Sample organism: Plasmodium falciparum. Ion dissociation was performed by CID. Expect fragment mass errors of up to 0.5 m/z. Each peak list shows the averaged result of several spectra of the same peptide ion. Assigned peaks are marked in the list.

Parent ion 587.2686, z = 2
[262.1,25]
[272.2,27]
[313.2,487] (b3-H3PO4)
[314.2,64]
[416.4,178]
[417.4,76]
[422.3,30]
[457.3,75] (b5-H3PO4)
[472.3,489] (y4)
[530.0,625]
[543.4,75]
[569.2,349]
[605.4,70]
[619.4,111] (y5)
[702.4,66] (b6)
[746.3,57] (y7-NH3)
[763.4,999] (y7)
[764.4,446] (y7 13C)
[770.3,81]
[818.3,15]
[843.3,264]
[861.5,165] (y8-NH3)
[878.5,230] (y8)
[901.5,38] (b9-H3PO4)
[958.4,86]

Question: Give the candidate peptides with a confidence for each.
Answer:
1) S[+79.9663]KDSGFPSIR: 85%
2) SKDS[+79.9663]GFPSIR: 15%

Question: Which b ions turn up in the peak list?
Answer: b6.

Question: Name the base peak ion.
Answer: Assignment for m/z 763.4: y7, i.e. the last 7 residues (SGFPSIR), charge 1+.

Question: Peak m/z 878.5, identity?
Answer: It is y8 at m/z 878.5: the last 8 residues (DSGFPSIR), charge 1+.

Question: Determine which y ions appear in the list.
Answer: y4, y5, y7 and y8.